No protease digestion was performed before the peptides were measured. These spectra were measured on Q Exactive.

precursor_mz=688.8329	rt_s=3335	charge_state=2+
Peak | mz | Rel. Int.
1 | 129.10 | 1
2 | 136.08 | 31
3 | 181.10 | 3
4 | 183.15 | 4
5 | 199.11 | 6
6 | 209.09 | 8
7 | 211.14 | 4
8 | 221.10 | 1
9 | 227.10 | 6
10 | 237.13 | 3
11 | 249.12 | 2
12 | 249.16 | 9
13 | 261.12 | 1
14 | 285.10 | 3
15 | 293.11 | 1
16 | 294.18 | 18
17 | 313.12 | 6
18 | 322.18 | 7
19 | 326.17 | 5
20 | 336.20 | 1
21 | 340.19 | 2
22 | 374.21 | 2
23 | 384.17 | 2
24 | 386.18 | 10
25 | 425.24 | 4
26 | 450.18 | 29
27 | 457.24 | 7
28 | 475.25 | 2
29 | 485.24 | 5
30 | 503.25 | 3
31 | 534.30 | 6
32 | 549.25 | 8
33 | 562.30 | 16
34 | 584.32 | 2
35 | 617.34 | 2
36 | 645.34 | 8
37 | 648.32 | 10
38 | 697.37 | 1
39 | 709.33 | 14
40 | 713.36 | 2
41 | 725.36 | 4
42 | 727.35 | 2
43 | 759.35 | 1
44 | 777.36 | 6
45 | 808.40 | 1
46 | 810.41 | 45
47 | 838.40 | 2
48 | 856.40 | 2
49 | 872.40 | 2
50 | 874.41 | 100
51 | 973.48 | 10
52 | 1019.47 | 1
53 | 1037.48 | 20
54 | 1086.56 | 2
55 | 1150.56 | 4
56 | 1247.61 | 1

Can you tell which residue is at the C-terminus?
F, phenylalanine.

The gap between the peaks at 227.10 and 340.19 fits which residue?
Gap of 113.09 observed, consistent with residue mass 113.08 for leucine or isoleucine (L/I).

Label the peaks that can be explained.
313.12 = y2 +M[Oxidation]F, 450.18 = y3 +H, 549.25 = y4 +V, 648.32 = y5 +V, 777.36 = y6 +E, 874.41 = y7 +P, 1037.48 = y8 +Y, 1150.56 = y9 +I, 1247.61 = y10 +P, 227.10 = b2 +EP, 340.19 = b3 +I, 503.25 = b4 +Y, 249.12 = y2-CH4SO, 386.18 = y3-CH4SO, 584.32 = y5-CH4SO, 713.36 = y6-CH4SO, 759.35 = y6-H2O, 810.41 = y7-CH4SO, 856.40 = y7-H2O, 973.48 = y8-CH4SO, 1019.47 = y8-H2O, 1086.56 = y9-CH4SO, 209.09 = b2-H2O, 322.18 = b3-H2O, 199.11 = a2, 475.25 = a4, 183.15 = internal PI-CO, 211.14 = internal PI, 237.13 = internal VH, 261.12 = internal YP, 285.10 = internal HM[Oxidation], 326.17 = internal PEV, 336.20 = internal VVH, 374.21 = internal PIY, 384.17 = internal VHM[Oxidation], 425.24 = internal PEVV, 562.30 = internal PEVVH, 709.33 = internal PEVVHM[Oxidation], 136.08 = Imm-Y

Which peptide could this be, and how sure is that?
EPIYPEVVHM[Oxidation]F (99%)

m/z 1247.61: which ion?
The m/z 1247.61 peak is y10, meaning the last 10 residues (PIYPEVVHMF), charge 1+.

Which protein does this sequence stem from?
Serine/threonine-protein phosphatase 2A 56 kDa regulatory subunit gamma isoform (PPP2R5C, Q13362), residues 89 to 99.